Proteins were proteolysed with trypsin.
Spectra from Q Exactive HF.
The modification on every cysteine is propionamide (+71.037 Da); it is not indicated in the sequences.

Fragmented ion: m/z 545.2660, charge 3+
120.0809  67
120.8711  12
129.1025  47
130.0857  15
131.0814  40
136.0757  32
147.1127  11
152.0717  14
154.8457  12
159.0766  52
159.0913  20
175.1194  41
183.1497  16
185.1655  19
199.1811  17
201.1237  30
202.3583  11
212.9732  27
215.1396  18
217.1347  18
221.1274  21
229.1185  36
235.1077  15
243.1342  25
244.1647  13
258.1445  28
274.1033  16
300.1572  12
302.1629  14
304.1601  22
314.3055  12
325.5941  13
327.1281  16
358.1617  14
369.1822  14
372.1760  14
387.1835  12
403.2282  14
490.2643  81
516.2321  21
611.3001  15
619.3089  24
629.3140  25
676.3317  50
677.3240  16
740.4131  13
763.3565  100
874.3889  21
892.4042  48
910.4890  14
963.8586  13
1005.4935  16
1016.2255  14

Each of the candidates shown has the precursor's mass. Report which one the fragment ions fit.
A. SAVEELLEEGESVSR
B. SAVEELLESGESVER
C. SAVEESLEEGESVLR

B, namely SAVEELLESGESVER. Series b and y, matched ions: 9 for A, 14 for B and 5 for C.

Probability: 99%
Ion assignments:
m/z 131.0814: a2
m/z 159.0766: b2
m/z 175.1194: y1
m/z 201.1237: internal VE-CO
m/z 215.1396: internal EL-CO
m/z 229.1185: internal VE
m/z 243.1342: internal EL
m/z 258.1445: b3
m/z 274.1033: internal ESG
m/z 300.1572: internal AVE
m/z 304.1601: y2
m/z 358.1617: internal VEE
m/z 369.1822: b4-H2O
m/z 372.1760: internal EEL
m/z 387.1835: b4
m/z 403.2282: y3
m/z 490.2643: y4
m/z 516.2321: b5
m/z 611.3001: b6-H2O
m/z 619.3089: y5
m/z 629.3140: b6
m/z 676.3317: y6
m/z 763.3565: y7
m/z 874.3889: y8-H2O
m/z 892.4042: y8
m/z 1005.4935: y9